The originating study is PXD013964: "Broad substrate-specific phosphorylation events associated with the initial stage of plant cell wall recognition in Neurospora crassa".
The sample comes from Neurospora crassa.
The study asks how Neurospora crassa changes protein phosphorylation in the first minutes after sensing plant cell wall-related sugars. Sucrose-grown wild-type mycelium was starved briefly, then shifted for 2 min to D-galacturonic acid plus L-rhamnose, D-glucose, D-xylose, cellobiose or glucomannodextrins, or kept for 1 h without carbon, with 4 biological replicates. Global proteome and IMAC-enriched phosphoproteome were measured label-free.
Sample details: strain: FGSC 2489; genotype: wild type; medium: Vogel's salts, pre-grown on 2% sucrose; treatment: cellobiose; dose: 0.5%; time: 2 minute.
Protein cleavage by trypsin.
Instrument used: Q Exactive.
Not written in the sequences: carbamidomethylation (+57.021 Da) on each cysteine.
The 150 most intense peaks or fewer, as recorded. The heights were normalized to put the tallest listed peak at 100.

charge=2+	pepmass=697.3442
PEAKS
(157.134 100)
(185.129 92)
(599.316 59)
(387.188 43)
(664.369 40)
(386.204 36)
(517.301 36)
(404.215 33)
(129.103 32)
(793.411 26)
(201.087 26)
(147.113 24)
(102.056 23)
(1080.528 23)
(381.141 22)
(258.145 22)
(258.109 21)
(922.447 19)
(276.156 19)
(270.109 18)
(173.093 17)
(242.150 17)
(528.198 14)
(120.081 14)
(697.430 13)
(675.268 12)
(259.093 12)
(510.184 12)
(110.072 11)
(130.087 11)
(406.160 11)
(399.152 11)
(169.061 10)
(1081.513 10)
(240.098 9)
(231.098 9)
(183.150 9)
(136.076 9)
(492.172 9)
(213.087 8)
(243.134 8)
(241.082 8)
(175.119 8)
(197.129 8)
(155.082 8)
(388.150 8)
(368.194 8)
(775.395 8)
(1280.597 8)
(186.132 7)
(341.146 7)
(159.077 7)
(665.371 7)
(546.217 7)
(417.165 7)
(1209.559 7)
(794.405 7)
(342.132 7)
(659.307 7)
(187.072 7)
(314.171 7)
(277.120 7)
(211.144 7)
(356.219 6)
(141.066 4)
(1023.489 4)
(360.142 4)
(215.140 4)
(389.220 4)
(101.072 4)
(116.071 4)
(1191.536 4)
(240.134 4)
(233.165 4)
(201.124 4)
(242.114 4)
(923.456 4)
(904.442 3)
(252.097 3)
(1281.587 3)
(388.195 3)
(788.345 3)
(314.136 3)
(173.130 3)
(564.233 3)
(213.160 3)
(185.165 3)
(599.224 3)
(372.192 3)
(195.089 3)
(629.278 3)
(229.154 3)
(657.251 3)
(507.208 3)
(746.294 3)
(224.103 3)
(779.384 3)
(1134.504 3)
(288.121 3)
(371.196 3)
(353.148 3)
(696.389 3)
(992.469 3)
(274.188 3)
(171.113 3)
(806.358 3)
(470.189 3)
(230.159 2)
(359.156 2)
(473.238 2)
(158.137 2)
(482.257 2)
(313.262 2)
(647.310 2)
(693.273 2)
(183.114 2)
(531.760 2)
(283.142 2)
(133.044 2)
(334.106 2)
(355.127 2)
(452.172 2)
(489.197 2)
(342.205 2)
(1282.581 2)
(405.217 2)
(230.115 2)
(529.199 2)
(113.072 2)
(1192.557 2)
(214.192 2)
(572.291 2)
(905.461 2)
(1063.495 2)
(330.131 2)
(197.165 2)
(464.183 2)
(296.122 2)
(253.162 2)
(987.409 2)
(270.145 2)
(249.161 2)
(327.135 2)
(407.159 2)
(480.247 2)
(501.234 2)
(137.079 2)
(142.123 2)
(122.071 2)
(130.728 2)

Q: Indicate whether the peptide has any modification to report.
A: No reportable modification.

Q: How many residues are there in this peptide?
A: It has 12 residues.

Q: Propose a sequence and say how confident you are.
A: IAEGTEEFIQEK
Conf.: 99%

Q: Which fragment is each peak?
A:
imm(Q): 101.072
imm(E): 102.056
imm(F): 120.081
y_1-H2O: 129.103
y_1-NH3: 130.087
internal GT-H2O: 141.066
y_1: 147.113
a_2: 157.134
a_2 isotope: 158.137
internal GT: 159.077
internal EG-H2O: 169.061
internal AE-CO: 173.093
b_2: 185.129
b_2 isotope: 186.132
internal EG: 187.072
internal AE: 201.087
internal TE-H2O: 213.087
internal QE-CO: 230.115
internal TE: 231.098
internal QE-H2O: 240.098
internal EE-H2O: 241.082
internal IQ: 242.150
internal QE: 258.109
y_2-H2O: 258.145
internal EE: 259.093
internal EGT-H2O: 270.109
y_2: 276.156
internal EF: 277.120
internal EGT: 288.121
b_3: 314.171
internal TEE-H2O: 342.132
internal AEGT: 359.156
internal TEE: 360.142
b_4: 371.196
y_3-H2O: 386.204
y_3-NH3: 387.188
internal EEF-H2O: 388.150
y_3-NH3 isotope: 388.195
internal FIQ: 389.220
y_3: 404.215
y_3 isotope: 405.217
internal EEF: 406.160
internal EGTE: 417.165
internal TEEF: 507.208
y_4: 517.301
y_9-H2O 2+: 531.760
y_5: 664.369
y_5 isotope: 665.371
y_6-H2O: 775.395
y_6: 793.411
y_7-H2O: 904.442
y_7: 922.447
y_7 isotope: 923.456
y_8: 1023.489
y_9-NH3: 1063.495
y_9: 1080.528
y_10-H2O: 1191.536
y_10-NH3: 1192.557
y_10: 1209.559
y_11: 1280.597

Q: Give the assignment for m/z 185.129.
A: The signal at m/z 185.129 corresponds to b_2, namely the first 2 residues (IA), charge 1+.

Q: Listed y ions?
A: y1, y2, y3, y4, y5, y6, y7, y8, y9, y10 and y11.

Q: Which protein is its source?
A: Translation initiation factor RLI1 (NCU03061, Q7SD02), residues 336 to 347.